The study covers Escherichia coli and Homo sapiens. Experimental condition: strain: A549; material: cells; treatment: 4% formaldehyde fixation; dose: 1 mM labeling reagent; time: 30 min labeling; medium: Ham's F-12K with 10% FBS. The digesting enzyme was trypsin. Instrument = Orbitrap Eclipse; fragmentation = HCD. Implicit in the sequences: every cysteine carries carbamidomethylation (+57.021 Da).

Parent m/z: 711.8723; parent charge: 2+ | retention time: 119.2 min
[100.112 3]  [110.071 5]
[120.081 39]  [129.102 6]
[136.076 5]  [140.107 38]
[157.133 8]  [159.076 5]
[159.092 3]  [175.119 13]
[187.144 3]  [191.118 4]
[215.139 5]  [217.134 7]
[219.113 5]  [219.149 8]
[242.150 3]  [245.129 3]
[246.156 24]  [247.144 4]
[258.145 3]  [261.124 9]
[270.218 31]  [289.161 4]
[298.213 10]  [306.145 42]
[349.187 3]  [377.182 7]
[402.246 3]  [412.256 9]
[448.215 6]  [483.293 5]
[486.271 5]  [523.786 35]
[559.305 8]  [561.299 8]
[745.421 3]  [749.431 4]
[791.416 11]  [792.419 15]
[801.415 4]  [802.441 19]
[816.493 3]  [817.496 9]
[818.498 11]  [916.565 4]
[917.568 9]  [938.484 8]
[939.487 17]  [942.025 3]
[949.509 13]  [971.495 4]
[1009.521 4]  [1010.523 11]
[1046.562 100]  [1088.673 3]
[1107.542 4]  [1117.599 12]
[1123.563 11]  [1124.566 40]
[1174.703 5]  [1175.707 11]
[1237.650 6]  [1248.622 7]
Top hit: SAFAPFGK(+56.03)ISDAR (90%)
PTMs: propionylation on K8; Formula: C65H99N17O19; Theoretical neutral mass: 1421.7303 Da; Cleavages seen: 10 of 12; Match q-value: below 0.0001; Protein: Nucleolysin TIAR (TIAL1, Q01085); Location: 115-127; Protein's organism: Homo sapiens; Observed mass: 1421.730 Da
Marked peaks: 120.081 is imm(F); 159.076 is b2+; 175.119 is y1+; 191.118 is internal AF-CO; 217.134 is internal PF-CO; 219.113 is internal AF; 242.150 is internal GK(+56.03); 245.129 is internal PF; 246.156 is y2+; 270.218 is internal K(+56.03)I-CO; 298.213 is internal K(+56.03)I; 306.145 is b3+; 349.187 is a4+; 377.182 is b4+; 448.215 is y4+; 486.271 is internal PFGK(+56.03); 523.786 is y9++; 559.305 is y10++; 561.299 is y5+; 745.421 is y6+; 802.441 is y7+; 949.509 is y8+; 1046.562 is y9+; 1117.599 is y10+; 1248.622 is b12+